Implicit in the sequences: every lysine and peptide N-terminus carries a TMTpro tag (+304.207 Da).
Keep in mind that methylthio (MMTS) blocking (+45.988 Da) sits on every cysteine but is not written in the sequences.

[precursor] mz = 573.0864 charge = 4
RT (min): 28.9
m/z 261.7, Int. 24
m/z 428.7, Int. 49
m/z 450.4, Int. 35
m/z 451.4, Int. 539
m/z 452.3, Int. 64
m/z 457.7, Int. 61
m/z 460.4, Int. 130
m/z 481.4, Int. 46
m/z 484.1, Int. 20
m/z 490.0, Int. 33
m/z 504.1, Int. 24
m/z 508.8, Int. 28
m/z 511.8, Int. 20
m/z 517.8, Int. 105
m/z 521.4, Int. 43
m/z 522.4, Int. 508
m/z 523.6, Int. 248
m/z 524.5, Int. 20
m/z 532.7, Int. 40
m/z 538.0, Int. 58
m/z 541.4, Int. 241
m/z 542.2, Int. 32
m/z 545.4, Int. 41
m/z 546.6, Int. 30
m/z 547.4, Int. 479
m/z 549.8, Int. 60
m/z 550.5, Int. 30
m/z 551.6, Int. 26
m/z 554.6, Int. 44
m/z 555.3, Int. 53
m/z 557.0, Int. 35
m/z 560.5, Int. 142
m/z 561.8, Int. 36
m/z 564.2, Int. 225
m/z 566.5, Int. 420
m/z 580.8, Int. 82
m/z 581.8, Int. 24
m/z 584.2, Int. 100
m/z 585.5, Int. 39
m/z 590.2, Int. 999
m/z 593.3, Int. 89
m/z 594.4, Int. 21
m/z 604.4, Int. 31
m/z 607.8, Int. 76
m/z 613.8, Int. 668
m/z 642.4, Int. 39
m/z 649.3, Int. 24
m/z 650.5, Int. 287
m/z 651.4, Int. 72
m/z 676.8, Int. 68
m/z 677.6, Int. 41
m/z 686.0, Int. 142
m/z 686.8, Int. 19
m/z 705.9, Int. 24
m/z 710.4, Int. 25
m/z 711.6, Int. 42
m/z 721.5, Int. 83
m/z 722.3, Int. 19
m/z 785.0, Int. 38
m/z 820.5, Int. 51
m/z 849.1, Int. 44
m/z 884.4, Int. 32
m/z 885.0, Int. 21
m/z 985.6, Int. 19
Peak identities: 451.4: y1 | 522.4: y2 | 261.7: y2^2 | 593.3: y3 | 650.5: y4 | 721.5: y5 | 460.4: y7^2 | 481.4: b3^2 | 642.4: b6^2 | 686.0: b7^2 | 785.0: b9^2 | 820.5: b10^2 | 547.4: b10^3 | 849.1: b11^2 | 566.5: b11^3 | 590.2: b12^3 | 613.8: b13^3 | 452.3: y1 13C | 594.4: y3 13C | 651.4: y4 13C | 722.3: y5 13C
Leading candidate: KSHHANSPTAGAAK (0.99)
Matched intensity: 66% | Bonds covered: 8 of 13 | Source protein: Microtubule-associated protein RP/EB family member 2 (MAPRE2, Q15555) | Residues: 194-207 | Protein's organism: Homo sapiens | Order not shown by the fragments: K1-H3, H4-N6, P8-T9

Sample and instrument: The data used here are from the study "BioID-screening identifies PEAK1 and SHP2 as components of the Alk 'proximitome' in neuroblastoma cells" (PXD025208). The sample was obtained from Homo sapiens. Recorded for this sample: strain: neuroblastoma cell line expressing inducible ALK-BirA*; material: cells; extract: streptavidin pull-down of biotinylated proteins. The proteins were cleaved with trypsin. The mass spectrometer used was Orbitrap Fusion Lumos, with CID as the fragmentation method. Expect fragment mass errors of up to 0.5 m/z.